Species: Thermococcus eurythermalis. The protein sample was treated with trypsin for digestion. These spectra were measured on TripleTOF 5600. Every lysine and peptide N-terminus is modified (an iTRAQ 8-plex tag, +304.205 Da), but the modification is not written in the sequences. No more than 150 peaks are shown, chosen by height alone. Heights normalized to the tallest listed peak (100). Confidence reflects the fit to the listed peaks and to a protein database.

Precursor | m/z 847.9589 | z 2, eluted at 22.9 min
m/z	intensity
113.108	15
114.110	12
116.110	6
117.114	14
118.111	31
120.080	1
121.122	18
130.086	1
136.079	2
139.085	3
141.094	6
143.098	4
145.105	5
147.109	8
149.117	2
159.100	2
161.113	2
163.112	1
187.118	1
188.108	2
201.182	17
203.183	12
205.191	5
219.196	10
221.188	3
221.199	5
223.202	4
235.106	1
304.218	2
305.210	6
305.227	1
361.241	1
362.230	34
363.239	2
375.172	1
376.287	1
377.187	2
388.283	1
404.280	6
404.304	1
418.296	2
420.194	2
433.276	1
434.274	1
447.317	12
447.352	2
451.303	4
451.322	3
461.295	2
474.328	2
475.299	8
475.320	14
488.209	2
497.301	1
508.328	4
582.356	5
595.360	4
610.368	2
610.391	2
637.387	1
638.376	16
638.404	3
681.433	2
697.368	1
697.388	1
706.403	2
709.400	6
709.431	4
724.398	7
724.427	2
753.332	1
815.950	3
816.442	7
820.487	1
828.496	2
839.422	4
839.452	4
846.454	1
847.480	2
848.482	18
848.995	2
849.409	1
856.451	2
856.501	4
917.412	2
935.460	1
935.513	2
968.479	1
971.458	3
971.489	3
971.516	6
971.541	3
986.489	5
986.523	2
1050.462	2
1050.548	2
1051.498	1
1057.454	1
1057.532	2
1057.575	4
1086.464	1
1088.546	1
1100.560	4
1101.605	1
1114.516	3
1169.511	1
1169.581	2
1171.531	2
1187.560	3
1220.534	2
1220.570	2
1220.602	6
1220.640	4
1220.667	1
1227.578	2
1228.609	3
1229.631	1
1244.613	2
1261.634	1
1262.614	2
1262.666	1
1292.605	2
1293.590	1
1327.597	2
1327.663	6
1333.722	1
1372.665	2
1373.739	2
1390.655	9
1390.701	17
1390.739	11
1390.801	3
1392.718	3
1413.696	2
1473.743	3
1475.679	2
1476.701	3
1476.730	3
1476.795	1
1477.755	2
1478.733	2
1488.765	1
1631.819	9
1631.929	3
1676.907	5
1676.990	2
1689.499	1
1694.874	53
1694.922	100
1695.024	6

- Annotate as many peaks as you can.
    113.108 reporter
  114.110 reporter
  116.110 reporter
  117.114 reporter
  118.111 reporter
  121.122 reporter
  136.079 imm. Y
  305.210 whole tag
  362.230 b1
  363.239 b1 13C
  447.317 a2
  451.322 y1
  475.320 b2
  508.328 y2
  595.360 y3
  610.391 a3
  638.376 b3
  681.433 a4
  706.403 y4-H2O
  709.431 b4
  724.427 y4
  828.496 a5
  839.452 y5
  856.501 b5
  968.479 y6-H2O
  971.516 b6
  986.523 y6
  1057.532 y7
  1100.560 b7
  1169.581 b8-H2O
  1187.560 b8
  1220.602 y8
  1244.613 b9
  1333.722 y9
  1694.922 parent

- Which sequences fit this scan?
  * GIYAFDESGK: near certain